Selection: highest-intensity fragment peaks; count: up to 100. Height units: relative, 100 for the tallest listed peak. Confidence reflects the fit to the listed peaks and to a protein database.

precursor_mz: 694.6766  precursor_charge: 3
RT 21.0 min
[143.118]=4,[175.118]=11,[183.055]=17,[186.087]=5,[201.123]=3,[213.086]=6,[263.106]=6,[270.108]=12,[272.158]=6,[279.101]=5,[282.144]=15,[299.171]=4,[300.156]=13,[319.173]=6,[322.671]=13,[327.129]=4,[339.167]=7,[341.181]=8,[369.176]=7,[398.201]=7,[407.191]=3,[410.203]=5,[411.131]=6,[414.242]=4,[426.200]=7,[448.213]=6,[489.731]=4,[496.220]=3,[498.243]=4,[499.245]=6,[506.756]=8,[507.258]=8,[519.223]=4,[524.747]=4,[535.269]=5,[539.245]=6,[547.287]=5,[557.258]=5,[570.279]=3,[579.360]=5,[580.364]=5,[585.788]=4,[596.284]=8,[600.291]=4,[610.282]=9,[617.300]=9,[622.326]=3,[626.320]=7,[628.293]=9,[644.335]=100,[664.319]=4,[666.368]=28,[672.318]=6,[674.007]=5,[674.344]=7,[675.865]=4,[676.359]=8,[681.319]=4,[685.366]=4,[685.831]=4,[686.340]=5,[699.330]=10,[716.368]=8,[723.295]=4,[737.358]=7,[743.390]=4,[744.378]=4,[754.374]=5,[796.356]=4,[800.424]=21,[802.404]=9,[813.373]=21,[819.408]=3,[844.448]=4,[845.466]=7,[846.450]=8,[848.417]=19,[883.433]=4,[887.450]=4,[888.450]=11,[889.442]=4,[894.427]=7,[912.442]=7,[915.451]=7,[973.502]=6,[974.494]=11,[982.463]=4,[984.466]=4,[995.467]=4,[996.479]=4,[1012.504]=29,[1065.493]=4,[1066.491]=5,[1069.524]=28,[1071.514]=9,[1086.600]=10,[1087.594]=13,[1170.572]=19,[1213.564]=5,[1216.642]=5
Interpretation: (ac)-EKGAEAANVTGPDGVPVEGSR
Certainty: 99%
Also possible: -
Mods: acetylation on the N-terminus | Molecular formula: C86H140N26O34 | Monoisotopic mass: 2081.0025 Da | Error: +2.6 ppm | Explained intensity: 55%
Peak labels: 175.12 is y1, 186.09 is internal AN, 201.12 is internal VT, 213.09 is internal PD, 270.11 is internal GPD, 272.16 is a2, 282.14 is b2-H2O, 300.16 is b2, 319.17 is y3, 322.67 is y6^2, 327.13 is internal GPDG, 339.17 is b3-H2O, 369.18 is internal PDGV, 407.19 is b8^2, 410.20 is b4-H2O, 448.21 is y4, 498.24 is b10-H2O^2, 506.76 is y10^2, 507.26 is y10^2 13C, 535.27 is y11^2, 539.25 is b5-H2O, 547.29 is y5, 557.26 is b5, 585.79 is y12^2, 610.28 is b6-H2O, 626.32 is y6-H2O, 628.29 is b6, 644.34 is y6, 681.32 is b7-H2O, 699.33 is b7, 754.37 is y16-H2O^2, 796.36 is b8-NH3, 800.42 is y8, 813.37 is b8, 894.43 is b9-H2O, 912.44 is b9, 915.45 is y9, 995.47 is b10-H2O, 996.48 is b10-H2O 13C, 1012.50 is y10, 1069.52 is y11, 1170.57 is y12

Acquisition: Taxon: Homo sapiens. Conditions of this sample: run type: fraction series; strain: Jurkat; material: cell lysate; extract: ubiquitinated peptides (COFRADIC enrichment); method: Q Exactive. Precursor fragmentation: HCD.